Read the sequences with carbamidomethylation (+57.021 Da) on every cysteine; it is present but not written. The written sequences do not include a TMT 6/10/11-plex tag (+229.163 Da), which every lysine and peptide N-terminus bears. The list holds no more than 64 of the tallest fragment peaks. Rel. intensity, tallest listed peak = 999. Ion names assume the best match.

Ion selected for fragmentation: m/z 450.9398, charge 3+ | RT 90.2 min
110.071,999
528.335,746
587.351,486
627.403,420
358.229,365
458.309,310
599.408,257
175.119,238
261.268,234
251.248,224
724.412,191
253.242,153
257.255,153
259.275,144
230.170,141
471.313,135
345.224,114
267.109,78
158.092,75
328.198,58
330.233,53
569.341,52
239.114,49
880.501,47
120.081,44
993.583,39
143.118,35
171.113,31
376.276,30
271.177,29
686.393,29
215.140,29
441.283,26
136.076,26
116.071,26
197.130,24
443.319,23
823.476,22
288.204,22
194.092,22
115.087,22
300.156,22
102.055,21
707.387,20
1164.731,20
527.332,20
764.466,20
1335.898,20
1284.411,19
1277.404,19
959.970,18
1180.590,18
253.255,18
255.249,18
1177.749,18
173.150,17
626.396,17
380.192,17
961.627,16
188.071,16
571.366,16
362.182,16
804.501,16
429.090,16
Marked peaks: 175.119 (y1), 288.204 (y2), 345.224 (y3), 458.309 (y4), 587.351 (y5), 724.412 (y6), 823.476 (y7), 880.501 (y8), 993.583 (y9), 358.229 (b1), 471.313 (b2), 528.335 (b3), 627.403 (b4), 764.466 (b5), 158.092 (y1-NH3), 271.177 (y2-NH3), 328.198 (y3-NH3), 441.283 (y4-NH3), 569.341 (y5-H2O), 707.387 (y6-NH3), 330.233 (a1), 443.319 (a2), 599.408 (a4), 143.118 (int IG-CO), 171.113 (int IG), 239.114 (int HE-CO), 267.109 (int HE), 300.156 (int ELG), 362.182 (int HEL-H2O), 380.192 (int HEL), 102.055 (imm(E)), 110.071 (imm(H)), 230.170 (cleaved tag)
Match: QIGVHELGLR
Match confidence: 99%
Molecular formula: C57[13C]4H104N17[15N]O16
Precursor error: -0.5 ppm
Intensity explained: 78%
Cleavages seen: 9 of 9
Source protein: E3 ubiquitin-protein ligase LRSAM1 (MGAL_10B079817, A0A8B6GTB2)
Organism: Mytilus galloprovincialis
Stretches of unproven order: none

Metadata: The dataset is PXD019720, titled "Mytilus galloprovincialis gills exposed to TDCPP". Species of origin: Mytilus galloprovincialis. Experimental condition: run type: fraction series; material: gills; mixed conditions: control, solvent control (acetone) and TDCPP 10 µg/L at 7 and 28 days; extract: high pH reversed-phase peptide fraction; fraction: fraction 5. The proteins had been digested by trypsin. Measurements were performed with LTQ Orbitrap Elite as the instrument.